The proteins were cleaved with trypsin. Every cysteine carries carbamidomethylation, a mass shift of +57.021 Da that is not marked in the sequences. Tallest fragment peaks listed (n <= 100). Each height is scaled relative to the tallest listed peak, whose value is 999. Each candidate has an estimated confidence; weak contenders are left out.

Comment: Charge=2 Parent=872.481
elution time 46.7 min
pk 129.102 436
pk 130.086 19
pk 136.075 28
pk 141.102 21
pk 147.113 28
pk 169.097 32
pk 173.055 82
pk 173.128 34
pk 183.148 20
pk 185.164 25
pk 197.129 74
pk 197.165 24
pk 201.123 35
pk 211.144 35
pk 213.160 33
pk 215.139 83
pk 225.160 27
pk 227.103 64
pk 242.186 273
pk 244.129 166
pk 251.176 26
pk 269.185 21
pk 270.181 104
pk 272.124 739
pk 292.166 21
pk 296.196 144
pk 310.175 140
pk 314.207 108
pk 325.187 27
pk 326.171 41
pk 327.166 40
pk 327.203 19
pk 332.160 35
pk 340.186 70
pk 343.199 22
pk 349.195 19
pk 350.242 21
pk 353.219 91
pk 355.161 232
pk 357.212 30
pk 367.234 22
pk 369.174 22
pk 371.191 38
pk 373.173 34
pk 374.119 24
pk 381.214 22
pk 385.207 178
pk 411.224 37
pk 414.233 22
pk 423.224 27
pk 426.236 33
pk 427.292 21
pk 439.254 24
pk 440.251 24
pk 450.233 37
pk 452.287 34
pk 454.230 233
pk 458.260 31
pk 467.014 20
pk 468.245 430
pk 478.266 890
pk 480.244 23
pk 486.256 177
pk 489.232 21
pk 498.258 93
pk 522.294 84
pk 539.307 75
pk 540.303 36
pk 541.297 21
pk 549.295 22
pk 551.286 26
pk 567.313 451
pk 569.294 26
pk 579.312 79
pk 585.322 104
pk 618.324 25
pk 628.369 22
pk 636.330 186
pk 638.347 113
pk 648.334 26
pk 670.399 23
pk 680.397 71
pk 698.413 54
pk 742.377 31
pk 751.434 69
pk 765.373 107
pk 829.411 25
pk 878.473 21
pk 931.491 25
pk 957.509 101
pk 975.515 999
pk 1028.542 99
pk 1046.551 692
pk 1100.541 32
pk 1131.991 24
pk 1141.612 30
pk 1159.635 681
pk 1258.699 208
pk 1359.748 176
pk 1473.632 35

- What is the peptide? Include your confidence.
  1. DGVLTVIAPLEGTPAYK (prob. 0.99)

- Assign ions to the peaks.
  129.102: y1-H2O, 130.086: y1-NH3, 136.075: immonium Y, 141.102: AP-CO internal, 147.113: y1, 169.097: AP internal, 173.055: b2, 173.128: TV-CO internal, 183.148: PL-CO internal, 185.164: VL-CO internal, 197.129: LT-H2O internal, 201.123: TV internal, 211.144: PL internal, 213.160: VL internal, 215.139: LT internal, 244.129: a3, 270.181: GVL internal, 272.124: b3, 292.166: y2-H2O, 296.196: VLT-H2O internal, 310.175: y2, 314.207: VLT internal, 327.166: GTPA internal, 332.160: PAY internal, 340.186: PLE internal, 357.212: a4, 381.214: y3, 385.207: b4, 411.224: APLE internal, 427.292: LTVI internal, 458.260: a5, 468.245: b5-H2O, 478.266: y4, 486.256: b5, 498.258: PLEGT internal, 567.313: b6-H2O, 579.312: y5, 585.322: b6, 618.324: y6-H2O, 636.330: y6, 698.413: b7, 751.434: b8-H2O, 765.373: y7, 957.509: y9-H2O, 975.515: y9, 1028.542: y10-H2O, 1046.551: y10, 1141.612: y11-H2O, 1159.635: y11, 1258.699: y12, 1359.748: y13

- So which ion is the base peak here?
  m/z 975.515 corresponds to y9, i.e. the last 9 residues (PLEGTPAYK), charge 1+.

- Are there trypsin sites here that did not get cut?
  None present.